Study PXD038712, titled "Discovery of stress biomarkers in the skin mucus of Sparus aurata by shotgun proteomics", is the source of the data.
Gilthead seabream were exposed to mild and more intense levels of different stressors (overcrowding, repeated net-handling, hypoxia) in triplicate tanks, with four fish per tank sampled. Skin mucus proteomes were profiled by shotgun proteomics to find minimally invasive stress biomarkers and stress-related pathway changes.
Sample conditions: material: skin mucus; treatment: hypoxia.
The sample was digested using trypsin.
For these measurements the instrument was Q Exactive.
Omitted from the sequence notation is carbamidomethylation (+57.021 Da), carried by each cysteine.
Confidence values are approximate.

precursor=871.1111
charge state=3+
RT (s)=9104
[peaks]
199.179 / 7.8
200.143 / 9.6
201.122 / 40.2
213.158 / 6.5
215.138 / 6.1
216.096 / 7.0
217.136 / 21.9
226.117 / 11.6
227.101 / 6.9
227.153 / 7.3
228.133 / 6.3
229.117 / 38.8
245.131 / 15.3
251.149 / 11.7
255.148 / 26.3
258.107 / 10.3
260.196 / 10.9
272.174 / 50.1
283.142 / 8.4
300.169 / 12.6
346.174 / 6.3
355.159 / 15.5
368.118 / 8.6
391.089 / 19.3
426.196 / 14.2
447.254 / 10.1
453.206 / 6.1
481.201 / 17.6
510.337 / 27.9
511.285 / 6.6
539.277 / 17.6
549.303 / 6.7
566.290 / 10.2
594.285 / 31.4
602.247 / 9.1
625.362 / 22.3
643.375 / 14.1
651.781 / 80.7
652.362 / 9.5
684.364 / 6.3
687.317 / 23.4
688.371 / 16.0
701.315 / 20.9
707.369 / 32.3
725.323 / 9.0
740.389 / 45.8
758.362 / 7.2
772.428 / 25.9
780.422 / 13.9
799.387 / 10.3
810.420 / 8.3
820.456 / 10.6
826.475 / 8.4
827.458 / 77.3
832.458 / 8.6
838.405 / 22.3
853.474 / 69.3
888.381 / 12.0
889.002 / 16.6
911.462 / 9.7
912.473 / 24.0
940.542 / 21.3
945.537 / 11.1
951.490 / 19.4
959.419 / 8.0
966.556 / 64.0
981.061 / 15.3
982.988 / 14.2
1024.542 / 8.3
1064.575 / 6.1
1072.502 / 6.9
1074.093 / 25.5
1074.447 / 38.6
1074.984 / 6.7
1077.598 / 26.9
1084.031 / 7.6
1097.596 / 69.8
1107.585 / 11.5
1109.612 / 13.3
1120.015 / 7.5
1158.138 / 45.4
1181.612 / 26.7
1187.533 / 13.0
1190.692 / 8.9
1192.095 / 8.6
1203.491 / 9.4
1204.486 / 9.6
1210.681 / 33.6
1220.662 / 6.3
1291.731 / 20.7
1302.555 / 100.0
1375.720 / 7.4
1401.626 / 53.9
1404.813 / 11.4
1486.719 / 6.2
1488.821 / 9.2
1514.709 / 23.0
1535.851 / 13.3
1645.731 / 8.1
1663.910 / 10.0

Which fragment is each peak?
1302.555: b11, 651.781: b11^2, 1097.596: y9, 853.474: y7, 966.556: y8, 1401.626: b12, 740.389: y6, 201.122: a2, 229.117: b2, 1210.681: y10, 510.337: y4, 912.473: b8, 1514.709: b13, 625.362: y5, 217.136: internal LM-CO, 701.315: b12^2, 1291.731: y11-H2O, 391.089: internal CDD, 481.201: internal LDDH, 245.131: internal LM, 1187.533: b10, 251.149: internal HL, 260.196: y2, 799.387: b7, 368.118: internal DDH, 1192.095: y20^2, 1120.015: b19^2, 1072.502: b9, 549.303: y9^2, 213.158: internal VL, 684.364: b6, 1486.719: a13

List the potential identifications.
{"VEGELRDICDDVLMLLDDHLIK": 0.99}

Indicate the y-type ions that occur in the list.
y2, y4, y5, y6, y7, y8, y9, y10 and y20.